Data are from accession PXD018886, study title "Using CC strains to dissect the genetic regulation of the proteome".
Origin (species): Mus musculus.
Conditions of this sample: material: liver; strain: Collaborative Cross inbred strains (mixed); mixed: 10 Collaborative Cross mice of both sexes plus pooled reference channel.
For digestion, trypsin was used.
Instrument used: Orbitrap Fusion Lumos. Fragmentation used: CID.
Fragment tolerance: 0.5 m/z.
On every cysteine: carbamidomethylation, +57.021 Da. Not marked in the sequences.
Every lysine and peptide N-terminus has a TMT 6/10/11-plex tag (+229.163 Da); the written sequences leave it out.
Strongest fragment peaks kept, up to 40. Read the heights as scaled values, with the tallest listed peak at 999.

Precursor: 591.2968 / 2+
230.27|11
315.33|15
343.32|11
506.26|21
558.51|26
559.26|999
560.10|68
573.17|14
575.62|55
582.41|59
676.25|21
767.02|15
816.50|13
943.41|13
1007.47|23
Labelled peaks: [(506.26, "y(4)"), (343.32, "b(1) +I"), (676.25, "b(4) +M[Oxidation]GE"), (1007.47, "b(7) +AME"), (315.33, "a(1)"), (582.41, "prec-H2O++")]
ID: IM[Oxidation]GEAMER (confidence 0.80); alternatively other (confidence 0.20)